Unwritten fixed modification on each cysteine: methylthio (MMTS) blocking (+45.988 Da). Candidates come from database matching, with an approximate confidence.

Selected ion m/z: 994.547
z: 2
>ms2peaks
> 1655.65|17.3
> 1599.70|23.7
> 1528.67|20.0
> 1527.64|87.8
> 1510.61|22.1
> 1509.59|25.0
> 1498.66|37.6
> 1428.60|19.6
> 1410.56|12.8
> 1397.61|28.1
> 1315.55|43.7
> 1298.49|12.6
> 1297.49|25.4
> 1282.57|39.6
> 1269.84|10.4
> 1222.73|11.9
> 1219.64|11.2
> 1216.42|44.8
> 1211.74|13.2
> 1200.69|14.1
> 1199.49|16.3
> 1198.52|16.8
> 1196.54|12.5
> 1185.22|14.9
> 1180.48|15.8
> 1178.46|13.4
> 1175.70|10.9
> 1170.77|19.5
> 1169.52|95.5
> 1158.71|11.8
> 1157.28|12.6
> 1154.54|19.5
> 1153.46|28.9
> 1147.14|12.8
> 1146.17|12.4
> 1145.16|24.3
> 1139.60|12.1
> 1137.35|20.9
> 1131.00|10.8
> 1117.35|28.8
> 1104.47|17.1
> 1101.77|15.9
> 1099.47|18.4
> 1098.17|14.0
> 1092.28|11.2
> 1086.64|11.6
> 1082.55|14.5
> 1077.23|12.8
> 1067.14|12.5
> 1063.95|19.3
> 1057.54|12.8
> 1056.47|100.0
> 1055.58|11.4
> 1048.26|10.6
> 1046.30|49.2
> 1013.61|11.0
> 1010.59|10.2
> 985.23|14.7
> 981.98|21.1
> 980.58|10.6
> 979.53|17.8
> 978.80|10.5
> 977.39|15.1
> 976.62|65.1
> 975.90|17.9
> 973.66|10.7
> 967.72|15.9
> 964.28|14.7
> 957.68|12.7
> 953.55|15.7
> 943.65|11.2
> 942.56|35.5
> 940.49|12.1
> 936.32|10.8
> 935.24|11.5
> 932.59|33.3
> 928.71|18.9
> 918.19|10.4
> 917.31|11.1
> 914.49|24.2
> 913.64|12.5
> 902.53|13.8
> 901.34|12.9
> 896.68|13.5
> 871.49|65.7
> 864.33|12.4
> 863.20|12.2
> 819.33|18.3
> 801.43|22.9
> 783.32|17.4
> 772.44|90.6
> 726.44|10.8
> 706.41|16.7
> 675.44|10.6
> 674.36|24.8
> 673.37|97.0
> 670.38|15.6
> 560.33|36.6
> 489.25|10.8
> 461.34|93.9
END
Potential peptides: {"MSGLTTDILNAVVLVGAGTR": "99%"}
Molecular formula: C85H150N24O28S
Calculated mass: 1987.0772 Da
Intensity explained: 55%
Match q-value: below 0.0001
Protein's organism: Bemisia tabaci
Order not fixed by the main ion series: M1-L4, G16-A17, G18-R20
Peak annotations:
y5	461.34
y6	560.33
y7	673.37
y7 isotope	674.36
y8	772.44
b8	819.33
y9	871.49
b9	932.59
y10	942.56
y10 isotope	943.65
b10	1046.30
y11	1056.47
y11 isotope	1057.54
b11-H2O	1099.47
b11	1117.35
y12	1169.52
b12-H2O	1198.52
b12	1216.42
y13	1282.57
b13-H2O	1297.49
b13	1315.55
y14	1397.61
b14-H2O	1410.56
b14	1428.60
y15	1498.66
b15-H2O	1509.59
b15-H2O isotope	1510.61
b15	1527.64
b15 isotope	1528.67
y16	1599.70
b17	1655.65

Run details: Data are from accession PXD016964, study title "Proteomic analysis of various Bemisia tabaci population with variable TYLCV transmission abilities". The sample comes from Bemisia tabaci. Sample details: material: whole adult insects; medium: cotton seedlings. The peptides come from proteins digested with trypsin. Tandem mass spectra were obtained on LTQ Orbitrap Velos. Fragment m/z values are accurate only to about 0.5.